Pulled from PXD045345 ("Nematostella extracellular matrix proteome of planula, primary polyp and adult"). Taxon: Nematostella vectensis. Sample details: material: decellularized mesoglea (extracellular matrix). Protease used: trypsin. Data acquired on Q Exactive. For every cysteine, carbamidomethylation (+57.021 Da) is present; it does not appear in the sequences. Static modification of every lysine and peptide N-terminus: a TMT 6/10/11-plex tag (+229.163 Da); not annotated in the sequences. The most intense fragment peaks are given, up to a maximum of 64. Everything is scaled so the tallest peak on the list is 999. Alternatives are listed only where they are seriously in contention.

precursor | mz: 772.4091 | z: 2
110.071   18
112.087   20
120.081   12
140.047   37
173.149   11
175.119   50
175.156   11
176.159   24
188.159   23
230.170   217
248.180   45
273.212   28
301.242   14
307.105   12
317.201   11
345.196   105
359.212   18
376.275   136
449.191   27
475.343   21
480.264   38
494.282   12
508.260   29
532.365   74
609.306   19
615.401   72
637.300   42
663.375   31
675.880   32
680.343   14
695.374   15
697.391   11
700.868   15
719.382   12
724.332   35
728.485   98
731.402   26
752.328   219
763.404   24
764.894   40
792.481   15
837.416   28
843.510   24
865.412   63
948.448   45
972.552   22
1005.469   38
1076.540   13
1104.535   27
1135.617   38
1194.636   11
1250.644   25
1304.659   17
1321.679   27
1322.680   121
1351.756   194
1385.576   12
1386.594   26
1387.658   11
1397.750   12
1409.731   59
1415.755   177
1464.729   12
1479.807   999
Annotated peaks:
230.170	cleaved tag
317.201	a1
345.196	b1
376.275	y1
475.343	y2
480.264	a2
508.260	b2
532.365	y3
609.306	a3
615.401	y4-CH4SO
637.300	b3
724.332	a4
728.485	y5-CH4SO
752.328	b4
763.404	parent-H2O²⁺
792.481	y5
837.416	a5
843.510	y6-CH4SO
865.412	b5
948.448	b6-CH4SO
972.552	y7-CH4SO
1005.469	b7-CH4SO
1104.535	b8-CH4SO
1135.617	y8-CH4SO
Assignment: DYEDLM(+15.99)GVK (confidence 99%)
Error: +2.0 ppm | Matched intensity: 39% | Source protein: Lamin (NEMVEDRAFT_v1g170348, A7SGD1) | Protein positions: 370-378 | Taxon: Nematostella vectensis | Precursor neutral mass: 1542.804 Da